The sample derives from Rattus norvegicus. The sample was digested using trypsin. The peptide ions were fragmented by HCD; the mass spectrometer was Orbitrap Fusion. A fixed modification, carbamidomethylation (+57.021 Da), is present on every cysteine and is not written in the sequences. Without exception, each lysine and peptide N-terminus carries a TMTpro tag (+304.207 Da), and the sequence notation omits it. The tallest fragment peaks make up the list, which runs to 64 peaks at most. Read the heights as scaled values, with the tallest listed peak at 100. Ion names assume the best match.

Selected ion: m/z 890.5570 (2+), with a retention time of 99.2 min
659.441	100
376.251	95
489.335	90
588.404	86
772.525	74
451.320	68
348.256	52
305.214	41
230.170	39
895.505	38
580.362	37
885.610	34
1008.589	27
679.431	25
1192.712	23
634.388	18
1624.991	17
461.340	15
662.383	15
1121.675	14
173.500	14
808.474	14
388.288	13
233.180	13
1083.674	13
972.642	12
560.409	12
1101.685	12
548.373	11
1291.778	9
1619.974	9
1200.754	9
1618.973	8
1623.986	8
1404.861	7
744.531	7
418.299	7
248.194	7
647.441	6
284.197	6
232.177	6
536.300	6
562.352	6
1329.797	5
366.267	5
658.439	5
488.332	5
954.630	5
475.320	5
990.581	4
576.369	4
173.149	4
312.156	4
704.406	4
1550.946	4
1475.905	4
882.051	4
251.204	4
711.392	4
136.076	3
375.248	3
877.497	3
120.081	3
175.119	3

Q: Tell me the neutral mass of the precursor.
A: The expression (m/z − 1.00728) × 2 evaluates to 1779.099 Da.

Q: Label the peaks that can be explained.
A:
ion	m/z
LVA internal	284.20
whole tag	305.21
a1	348.26
b1	376.25
y1	451.32
a2	461.34
b2	489.34
a3	560.41
y2-18	562.35
y2	580.36
b3	588.40
b4	659.44
y3	679.43
a5	744.53
b5	772.53
y4	808.47
y5-18	877.50
prec-17^2	882.05
b6	885.61
y5	895.51
b7-18	954.63
b7	972.64
y6-18	990.58
y6	1008.59
b8-18	1083.67
b8	1101.69
y7	1121.68
y8	1192.71
b9	1200.75
y9	1291.78
b10	1329.80
y10	1404.86

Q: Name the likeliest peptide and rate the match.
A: ALVALLSEVEK
Confidence: 0.99

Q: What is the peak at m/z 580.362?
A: That peak, m/z 580.362, is y2: the last 2 residues (EK), charge 1+.